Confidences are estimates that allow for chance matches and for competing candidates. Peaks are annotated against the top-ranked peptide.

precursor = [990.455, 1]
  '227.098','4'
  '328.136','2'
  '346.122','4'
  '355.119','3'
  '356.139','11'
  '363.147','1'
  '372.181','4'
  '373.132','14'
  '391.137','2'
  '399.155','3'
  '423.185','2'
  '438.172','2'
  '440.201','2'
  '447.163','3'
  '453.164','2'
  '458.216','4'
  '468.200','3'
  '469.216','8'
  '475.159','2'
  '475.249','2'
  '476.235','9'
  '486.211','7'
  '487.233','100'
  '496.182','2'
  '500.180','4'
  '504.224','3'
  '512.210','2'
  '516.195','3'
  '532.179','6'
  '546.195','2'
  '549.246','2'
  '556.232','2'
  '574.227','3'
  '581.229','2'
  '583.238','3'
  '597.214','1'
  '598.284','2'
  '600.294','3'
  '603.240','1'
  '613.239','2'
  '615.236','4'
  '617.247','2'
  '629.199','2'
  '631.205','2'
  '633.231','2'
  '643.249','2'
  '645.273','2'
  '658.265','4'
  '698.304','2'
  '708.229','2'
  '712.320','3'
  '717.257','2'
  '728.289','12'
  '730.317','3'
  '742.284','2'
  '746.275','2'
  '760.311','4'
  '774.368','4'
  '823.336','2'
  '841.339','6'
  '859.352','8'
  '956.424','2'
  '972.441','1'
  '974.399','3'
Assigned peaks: 227.098 (int. PE), 356.139 (int. PEE), 363.147 (a4), 373.132 (b4-H2O), 391.137 (b4), 469.216 (y4-H2O), 476.235 (a5), 486.211 (b5-H2O), 487.233 (y4), 504.224 (b5), 712.320 (b7-H2O), 730.317 (b7), 774.368 (y7), 841.339 (b8-H2O), 859.352 (b8), 972.441 (p-H2O)
Candidate peptides:
#1 SESSIPEEL	very strong, 99%
Elemental formula: C41H67N9O19
Monoisotopic mass: 989.4553 Da
Matched intensity: 59%
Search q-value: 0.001
Protein: Centrosome-associated protein 350 (CEP350, Q5VT06)
Location: 1940-1948
Measured neutral mass: 989.448 Da

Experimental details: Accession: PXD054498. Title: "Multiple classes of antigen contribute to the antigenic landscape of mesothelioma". The sample under study is from Homo sapiens. Experimental condition: material: pleural effusion cells; clinical group: epithelioid malignant pleural mesothelioma; extract: HLA class I peptides (W6/32 immunoprecipitation). Peptides analyzed as is, no protease digest. Acquired on Bruker Daltonics timsTOF series.